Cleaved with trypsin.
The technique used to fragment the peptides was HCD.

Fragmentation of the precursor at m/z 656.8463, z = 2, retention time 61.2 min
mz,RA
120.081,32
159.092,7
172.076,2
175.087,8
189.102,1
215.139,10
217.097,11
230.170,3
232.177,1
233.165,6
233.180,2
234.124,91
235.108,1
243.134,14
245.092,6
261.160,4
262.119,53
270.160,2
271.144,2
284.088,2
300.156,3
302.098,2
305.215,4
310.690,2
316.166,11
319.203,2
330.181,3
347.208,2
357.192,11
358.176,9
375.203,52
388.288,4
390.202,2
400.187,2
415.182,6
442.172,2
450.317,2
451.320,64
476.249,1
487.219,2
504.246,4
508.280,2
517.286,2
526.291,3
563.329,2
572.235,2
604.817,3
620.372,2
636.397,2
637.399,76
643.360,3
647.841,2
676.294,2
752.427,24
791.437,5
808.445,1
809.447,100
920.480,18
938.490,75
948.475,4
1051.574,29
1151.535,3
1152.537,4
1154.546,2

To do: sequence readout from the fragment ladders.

The precursor at m/z 656.8463 with charge 2+ has a neutral mass of 1311.678 Da.

Starting from water plus a proton (19.018), the y series reads from the C-terminus:
y1 451.320: +432.302 = K(+304.21)
y2 637.399: +186.079 = W
y3 752.427: +115.028 = D
y4 809.447: +57.020 = G
y5 938.490: +129.043 = E
y6 1051.574: +113.084 = L/I
From: last y ion; to: whole peptide (MH+); difference: 261.11 = a gap consistent with F + N

b ions read from the N-terminal end; the starting point is a proton (1.007):
b2 262.119: +261.112 = a gap consistent with F + N
b3 375.203: +113.084 = L/I
b4 504.246: +129.043 = E
b6 676.294: +172.048 = a gap consistent with D + G
MH+ less water exceeds the last b ion by 618.38, corresponding to a gap consistent with K(+304.21) + W

Together the steps give [gap 261.112]LEGDWK[TMTpro], with each open stretch written as its mass. L = Leu or Ile.

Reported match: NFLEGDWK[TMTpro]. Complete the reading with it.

261.112 = NF (calculated 261.111)
Its calculated mass is 1311.678 Da, and the precursor gives 1311.678.

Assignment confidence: 99%
Labelled peaks:
809.45,y4
234.12,a2
637.40,y2
938.49,y5
451.32,y1
262.12,b2
375.20,b3
120.08,imm. F
1051.57,y6
752.43,y3
920.48,y5-H2O
243.13,int(LE)
357.19,b3-H2O
215.14,int(LE-CO)
358.18,b3-NH3
159.09,imm. W
415.18,int(LEGD)
233.17,int(FL-CO)
245.09,b2-NH3
791.44,y4-H2O
305.22,intact tag
261.16,int(FL)
504.25,b4
300.16,int(LEG)
526.29,y6++
302.10,int(EGD)
284.09,int(EGD-H2O)
517.29,y6-H2O++
620.37,y2-NH3
390.20,int(FLE)
676.29,b6
487.22,b4-NH3
347.21,a3
647.84,precursor-H2O++
476.25,a4